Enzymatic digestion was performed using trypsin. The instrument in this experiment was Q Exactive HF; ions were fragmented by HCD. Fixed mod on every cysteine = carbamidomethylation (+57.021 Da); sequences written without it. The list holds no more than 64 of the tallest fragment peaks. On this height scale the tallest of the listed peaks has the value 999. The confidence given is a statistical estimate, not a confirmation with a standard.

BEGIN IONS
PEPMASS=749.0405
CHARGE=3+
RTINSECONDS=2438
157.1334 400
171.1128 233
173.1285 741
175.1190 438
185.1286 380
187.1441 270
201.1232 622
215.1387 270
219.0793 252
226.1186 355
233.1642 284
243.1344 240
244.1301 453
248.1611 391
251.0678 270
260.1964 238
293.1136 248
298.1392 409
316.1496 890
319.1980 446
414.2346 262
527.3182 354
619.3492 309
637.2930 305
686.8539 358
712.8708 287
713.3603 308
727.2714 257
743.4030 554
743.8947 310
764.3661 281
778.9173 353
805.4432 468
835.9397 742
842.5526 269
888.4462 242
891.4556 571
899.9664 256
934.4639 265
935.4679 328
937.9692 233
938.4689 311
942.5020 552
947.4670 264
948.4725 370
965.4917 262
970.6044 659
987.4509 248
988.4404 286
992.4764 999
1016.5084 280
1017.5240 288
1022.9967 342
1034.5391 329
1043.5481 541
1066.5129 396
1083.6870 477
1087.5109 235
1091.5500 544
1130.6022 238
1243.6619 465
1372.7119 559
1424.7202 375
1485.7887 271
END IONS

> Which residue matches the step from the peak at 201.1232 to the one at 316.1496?
A difference of 115.0264 is observed; it matches aspartate (D), residue mass 115.0269.

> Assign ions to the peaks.
248.1611 is y2, 319.1980 is y3, 619.3492 is y6, 805.4432 is y8, 942.5020 is y9, 1043.5481 is y10, 1243.6619 is y12, 1372.7119 is y13, 686.8539 is y13^2, 1485.7887 is y14, 743.4030 is y14^2, 778.9173 is y15^2, 835.9397 is y16^2, 899.9664 is y17^2, 965.4917 is y18^2, 1022.9967 is y19^2, 1066.5129 is y20^2, 201.1232 is b2, 316.1496 is b3, 764.3661 is b14^2, 891.4556 is y17-17^2, 298.1392 is b3-18, 173.1285 is a2, 157.1334 is internal AI-28, 171.1128 is internal VA, 185.1286 is internal AI, 187.1441 is internal LT-28, 215.1387 is internal LT, 243.1344 is internal IE

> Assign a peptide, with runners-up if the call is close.
1. LSDMQNAIESLTHSVNSVATK (confident)

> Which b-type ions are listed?
b2, b3 and b14.

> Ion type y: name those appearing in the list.
y2, y3, y6, y8, y9, y10, y12, y13, y14, y15, y16, y17, y18, y19 and y20.

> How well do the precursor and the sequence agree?
The calculated m/z is 749.0425, so the error is -2.6 ppm.

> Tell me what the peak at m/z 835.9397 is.
The signal at m/z 835.9397 is annotated y16^2: the last 16 residues (NAIESLTHSVNSVATK), charge 2+.